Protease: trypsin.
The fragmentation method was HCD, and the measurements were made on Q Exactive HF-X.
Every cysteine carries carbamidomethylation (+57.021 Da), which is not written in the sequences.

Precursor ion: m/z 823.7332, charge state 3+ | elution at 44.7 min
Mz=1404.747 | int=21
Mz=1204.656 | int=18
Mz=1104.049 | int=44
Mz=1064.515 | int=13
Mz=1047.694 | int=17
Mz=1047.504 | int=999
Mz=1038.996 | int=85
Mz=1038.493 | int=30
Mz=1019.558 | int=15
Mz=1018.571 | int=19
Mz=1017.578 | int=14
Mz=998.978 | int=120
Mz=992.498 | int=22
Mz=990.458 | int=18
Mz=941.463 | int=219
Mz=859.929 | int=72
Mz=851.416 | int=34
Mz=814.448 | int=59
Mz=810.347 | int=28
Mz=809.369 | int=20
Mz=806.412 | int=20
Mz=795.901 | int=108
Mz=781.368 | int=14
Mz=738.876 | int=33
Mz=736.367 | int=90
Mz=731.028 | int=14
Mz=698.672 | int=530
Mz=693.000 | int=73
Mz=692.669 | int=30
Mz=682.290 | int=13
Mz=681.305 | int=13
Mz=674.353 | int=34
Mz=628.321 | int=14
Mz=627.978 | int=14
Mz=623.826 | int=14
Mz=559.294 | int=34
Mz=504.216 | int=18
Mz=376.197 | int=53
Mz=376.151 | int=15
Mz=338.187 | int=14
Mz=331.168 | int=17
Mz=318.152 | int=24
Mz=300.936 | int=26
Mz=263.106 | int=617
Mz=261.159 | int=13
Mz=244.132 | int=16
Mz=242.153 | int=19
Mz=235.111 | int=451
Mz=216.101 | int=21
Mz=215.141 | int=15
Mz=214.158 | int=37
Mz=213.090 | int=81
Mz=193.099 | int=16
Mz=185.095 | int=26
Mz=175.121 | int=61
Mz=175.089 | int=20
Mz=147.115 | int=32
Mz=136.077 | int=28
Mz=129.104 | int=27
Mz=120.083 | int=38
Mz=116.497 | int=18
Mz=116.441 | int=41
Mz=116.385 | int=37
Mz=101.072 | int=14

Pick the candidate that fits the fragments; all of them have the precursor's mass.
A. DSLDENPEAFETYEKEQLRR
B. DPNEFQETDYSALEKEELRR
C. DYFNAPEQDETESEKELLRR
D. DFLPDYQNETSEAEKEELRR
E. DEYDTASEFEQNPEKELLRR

D, DFLPDYQNETSEAEKEELRR.

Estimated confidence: 0.99
Ions assigned:
Q immonium: 101.07
F immonium: 120.08
Y immonium: 136.08
y1: 175.12
int PD-CO: 185.10
int PD: 213.09
a2: 235.11
b2: 263.11
int PDYQ: 504.22
y10++: 623.83
y11++: 674.35
y17+++: 698.67
y18+++: 736.37
y12++: 738.88
y13++: 795.90
y14-NH3++: 851.42
y14++: 859.93
y15++: 941.46
y16-NH3++: 990.46
y16++: 998.98
y17-H2O++: 1038.49
y17-NH3++: 1039.00
y17++: 1047.50
y18++: 1104.05